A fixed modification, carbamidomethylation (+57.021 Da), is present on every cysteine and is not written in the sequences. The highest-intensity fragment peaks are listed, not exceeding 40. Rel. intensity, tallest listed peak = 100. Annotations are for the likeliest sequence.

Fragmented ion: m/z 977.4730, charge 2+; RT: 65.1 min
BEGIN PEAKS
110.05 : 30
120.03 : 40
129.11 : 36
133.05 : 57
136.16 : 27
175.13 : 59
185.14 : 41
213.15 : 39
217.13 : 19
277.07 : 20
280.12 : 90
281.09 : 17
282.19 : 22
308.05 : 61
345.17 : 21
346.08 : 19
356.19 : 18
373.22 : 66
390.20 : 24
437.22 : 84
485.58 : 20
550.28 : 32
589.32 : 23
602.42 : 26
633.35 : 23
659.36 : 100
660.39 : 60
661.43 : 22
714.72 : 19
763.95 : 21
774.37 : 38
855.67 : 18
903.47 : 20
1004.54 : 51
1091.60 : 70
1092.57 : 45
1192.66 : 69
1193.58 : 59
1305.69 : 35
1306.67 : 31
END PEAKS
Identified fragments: 175.13 -> y1+ +R; 602.42 -> y4+ +WQL; 659.36 -> y5+ +G; 774.37 -> y6+ +D; 903.47 -> y7+ +E; 1004.54 -> y8+ +T; 1091.60 -> y9+ +S; 1192.66 -> y10+ +T; 1305.69 -> y11+ +L; 213.15 -> b2+ +LV; 373.22 -> b3+ +C; 356.19 -> b3-NH3+; 185.14 -> a2+; 345.17 -> a3+; 120.03 -> imm. F; 1092.57 -> y9+ isotope; 1193.58 -> y10+ isotope; 1306.67 -> y11+ isotope
Peptide matches:
1) LVCFELTSTEDGWQLR (secure, 99%)
Chemical formula: C86H132N22O28S; Calculated monoisotopic mass: 1952.9302 Da; Share of listed intensity explained: 53%; Cleavages seen: 11 of 15; Species: Mus musculus; Order not shown by the fragments: L1-V2, F4-E5, W13-L15

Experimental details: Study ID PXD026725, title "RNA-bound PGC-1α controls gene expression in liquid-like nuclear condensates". Sample organism: Mus musculus. The peptides come from proteins digested with trypsin. Fragment tolerance: 0.5 m/z.